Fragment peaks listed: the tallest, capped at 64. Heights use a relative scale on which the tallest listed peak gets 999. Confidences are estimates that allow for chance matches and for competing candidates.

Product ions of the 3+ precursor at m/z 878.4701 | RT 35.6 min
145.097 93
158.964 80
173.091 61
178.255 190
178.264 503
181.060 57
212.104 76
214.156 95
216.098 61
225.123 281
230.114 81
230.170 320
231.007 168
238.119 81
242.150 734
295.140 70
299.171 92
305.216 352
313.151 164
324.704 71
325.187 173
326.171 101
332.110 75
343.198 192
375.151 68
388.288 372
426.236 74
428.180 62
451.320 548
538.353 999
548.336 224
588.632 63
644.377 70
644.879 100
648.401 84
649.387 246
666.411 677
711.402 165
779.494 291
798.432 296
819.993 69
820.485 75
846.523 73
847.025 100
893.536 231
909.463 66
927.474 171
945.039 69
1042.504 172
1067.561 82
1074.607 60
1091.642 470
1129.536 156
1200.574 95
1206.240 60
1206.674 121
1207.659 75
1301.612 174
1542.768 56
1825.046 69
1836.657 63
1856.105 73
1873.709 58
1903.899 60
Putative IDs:
1. LQTASDESYK[TMTpro]DPTNIQSK[TMTpro], 99%
Modified residues: a TMTpro tag on K10 and a TMTpro tag on K18 | Formula: C101[13C]14H187N25[15N]4O40 | Theoretical neutral mass: 2632.3841 Da | Share of listed intensity explained: 67% | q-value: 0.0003 | Taxon: Mus musculus | Observed mass: 2632.388 Da
Fragment assignments: 538.353 is y2, 242.150 is b2, 666.411 is y3, 451.320 is y1, 1091.642 is y7, 305.216 is tag ion, 798.432 is int(SYK[TMTpro]D), 779.494 is y4, 225.123 is b2-NH3, 649.387 is y3-NH3, 893.536 is y5, 548.336 is int(K[TMTpro]D), 343.198 is b3, 325.187 is b3-H2O, 711.402 is int(YK[TMTpro]D), 313.151 is int(PTN), 1206.674 is y8, 326.171 is b3-NH3, 214.156 is a2, 145.097 is int(TA-CO), 648.401 is y3-H2O, 230.114 is int(QT), 212.104 is int(QT-H2O), 332.110 is int(SDE), 426.236 is int(PTNI), 324.704 is y3-H2O++, 295.140 is int(PTN-H2O), 945.039 is y11++, 819.993 is y9++, 375.151 is int(TASD), 428.180 is int(DPTN), 173.091 is int(TA), 216.098 is int(TN), 1074.607 is y7-NH3, 1542.768 is b11

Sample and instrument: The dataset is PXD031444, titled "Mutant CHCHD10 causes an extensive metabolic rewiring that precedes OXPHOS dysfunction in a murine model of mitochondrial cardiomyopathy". Sample from Mus musculus. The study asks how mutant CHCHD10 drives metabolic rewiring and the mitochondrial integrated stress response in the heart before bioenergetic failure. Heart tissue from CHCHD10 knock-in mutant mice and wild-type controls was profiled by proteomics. Experimental condition: material: heart. Protein digestion was performed with trypsin. How were the spectra acquired? On Orbitrap Fusion Lumos, using HCD.